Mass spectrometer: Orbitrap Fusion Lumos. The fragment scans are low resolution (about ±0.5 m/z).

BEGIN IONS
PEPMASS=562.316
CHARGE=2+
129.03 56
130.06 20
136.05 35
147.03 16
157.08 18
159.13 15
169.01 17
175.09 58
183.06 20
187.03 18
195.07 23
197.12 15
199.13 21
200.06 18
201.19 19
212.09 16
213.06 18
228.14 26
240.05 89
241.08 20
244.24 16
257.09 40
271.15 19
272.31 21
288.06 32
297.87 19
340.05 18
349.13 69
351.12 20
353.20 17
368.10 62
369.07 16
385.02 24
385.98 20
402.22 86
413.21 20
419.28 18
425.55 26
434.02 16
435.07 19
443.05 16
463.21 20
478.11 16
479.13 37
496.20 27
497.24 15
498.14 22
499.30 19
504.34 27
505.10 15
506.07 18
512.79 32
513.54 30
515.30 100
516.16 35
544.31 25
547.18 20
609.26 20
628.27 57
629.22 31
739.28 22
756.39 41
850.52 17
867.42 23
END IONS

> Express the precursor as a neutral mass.
The neutral mass is 1122.617 Da, from (m/z − 1.00728) × 2.

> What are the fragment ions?
175.09 = y1, 288.06 = y2, 402.22 = y3, 515.30 = y4, 628.27 = y5, 756.39 = y6, 240.05 = b2, 368.10 = b3, 496.20 = b4, 609.26 = b5, 157.08 = y1-H2O, 271.15 = y2-NH3, 867.42 = y7-NH3, 351.12 = b3-NH3, 478.11 = b4-H2O, 479.13 = b4-NH3, 212.09 = a2, 340.05 = a3, 369.07 = b3 13C, 516.16 = y4 13C, 629.22 = y5 13C

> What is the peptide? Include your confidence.
[-17.0265]-QQQQLLNLR (confidence 99%)

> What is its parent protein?
1-phosphatidylinositol 4,5-bisphosphate phosphodiesterase beta-1 (Plcb1, P10687), residues 1012 to 1020.

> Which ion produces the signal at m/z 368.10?
m/z 368.10 = b3; the first 3 residues (QQQ), charge 1+.